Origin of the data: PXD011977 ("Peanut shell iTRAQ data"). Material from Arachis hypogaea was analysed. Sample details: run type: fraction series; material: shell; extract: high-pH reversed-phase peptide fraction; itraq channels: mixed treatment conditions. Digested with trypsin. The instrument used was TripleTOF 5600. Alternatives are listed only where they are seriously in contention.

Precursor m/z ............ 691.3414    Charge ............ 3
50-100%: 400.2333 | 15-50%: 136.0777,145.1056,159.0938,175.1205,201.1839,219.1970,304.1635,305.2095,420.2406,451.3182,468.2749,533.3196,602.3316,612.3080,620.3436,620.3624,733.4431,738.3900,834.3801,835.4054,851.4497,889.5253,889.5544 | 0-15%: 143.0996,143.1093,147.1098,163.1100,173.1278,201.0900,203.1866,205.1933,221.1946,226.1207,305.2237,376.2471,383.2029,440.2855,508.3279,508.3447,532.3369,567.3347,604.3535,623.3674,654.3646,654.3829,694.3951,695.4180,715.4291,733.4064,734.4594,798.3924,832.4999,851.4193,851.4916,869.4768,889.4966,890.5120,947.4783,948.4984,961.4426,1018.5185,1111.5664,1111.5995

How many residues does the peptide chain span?
It contains 15 residues.

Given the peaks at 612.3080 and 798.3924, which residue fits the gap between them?
A gap of 186.0844 fits tryptophan (W), residue mass 186.0793.

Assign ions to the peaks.
- 175.1205: y1+
- 400.2333: y3+
- 612.3080: y5+
- 798.3924: y6+
- 961.4426: y7+
- 468.2749: b1+
- 567.3347: b2+
- 654.3829: b3+
- 869.4768: b6+
- 1111.5995: b8+
- 383.2029: y3-NH3+
- 851.4497: b6-H2O+
- 440.2855: a1+
- 136.0777: imm. Y
- 159.0938: imm. W

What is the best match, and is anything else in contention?
(itraq8)-YVSAGSIEYWPDPQR (prob. 0.99)